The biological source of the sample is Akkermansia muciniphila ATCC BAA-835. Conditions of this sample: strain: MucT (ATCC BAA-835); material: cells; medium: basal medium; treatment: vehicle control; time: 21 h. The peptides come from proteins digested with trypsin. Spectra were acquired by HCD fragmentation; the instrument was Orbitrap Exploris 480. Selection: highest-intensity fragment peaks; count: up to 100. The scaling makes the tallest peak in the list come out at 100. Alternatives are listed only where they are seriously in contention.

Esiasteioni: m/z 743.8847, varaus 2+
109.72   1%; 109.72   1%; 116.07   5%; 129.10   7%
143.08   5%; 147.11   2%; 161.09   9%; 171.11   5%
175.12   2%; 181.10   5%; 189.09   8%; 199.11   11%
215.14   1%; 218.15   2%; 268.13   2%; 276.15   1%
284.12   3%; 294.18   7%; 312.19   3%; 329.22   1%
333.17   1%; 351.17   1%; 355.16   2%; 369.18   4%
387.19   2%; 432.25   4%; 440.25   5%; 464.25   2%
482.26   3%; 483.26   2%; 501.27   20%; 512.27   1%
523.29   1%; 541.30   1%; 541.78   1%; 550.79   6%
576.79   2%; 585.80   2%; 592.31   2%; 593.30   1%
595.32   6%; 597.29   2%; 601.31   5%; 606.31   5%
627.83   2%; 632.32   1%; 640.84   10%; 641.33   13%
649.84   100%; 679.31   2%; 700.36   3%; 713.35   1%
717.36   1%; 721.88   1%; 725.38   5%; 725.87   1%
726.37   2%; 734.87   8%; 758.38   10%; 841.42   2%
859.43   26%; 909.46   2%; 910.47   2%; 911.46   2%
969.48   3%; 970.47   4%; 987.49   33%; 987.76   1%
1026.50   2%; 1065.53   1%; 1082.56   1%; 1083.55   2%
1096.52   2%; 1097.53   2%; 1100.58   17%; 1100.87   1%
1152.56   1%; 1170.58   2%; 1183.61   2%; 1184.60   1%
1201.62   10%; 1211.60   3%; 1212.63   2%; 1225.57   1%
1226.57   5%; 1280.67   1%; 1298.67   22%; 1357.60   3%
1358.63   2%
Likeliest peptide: STPTLQTYYREK, 0.99
Theoretical neutral mass: 1485.7464 Da; Backbone bonds with an ion: 11 of 11; Taxon: Akkermansia muciniphila; Observed mass: 1485.755 Da; Order not fixed by the main ion series: none
Ions assigned:
147.11: y_1+
276.15: y_2+
432.25: y_3+
595.32: y_4+
758.38: y_5+
859.43: y_6+
987.49: y_7+
1100.58: y_8+
550.79: y_8++
1201.62: y_9+
601.31: y_9++
1298.67: y_10+
649.84: y_10++
700.36: y_11++
189.09: b_2+
387.19: b_4+
1211.60: b_10+
606.31: b_10++
129.10: y_1-H2O+
841.42: y_6-H2O+
969.48: y_7-H2O+
1082.56: y_8-H2O+
1083.55: y_8-NH3+
541.78: y_8-H2O++
1183.61: y_9-H2O+
1184.60: y_9-NH3+
592.31: y_9-H2O++
1280.67: y_10-H2O+
640.84: y_10-H2O++
641.33: y_10-NH3++
268.13: b_3-H2O+
369.18: b_4-H2O+
482.26: b_5-H2O+
161.09: a_2+
171.11: int(TP-CO)
181.10: int(TP-H2O)
199.11: int(TP)
215.14: int(TL)
294.18: int(PTL-H2O)
312.19: int(PTL)
440.25: int(PTLQ)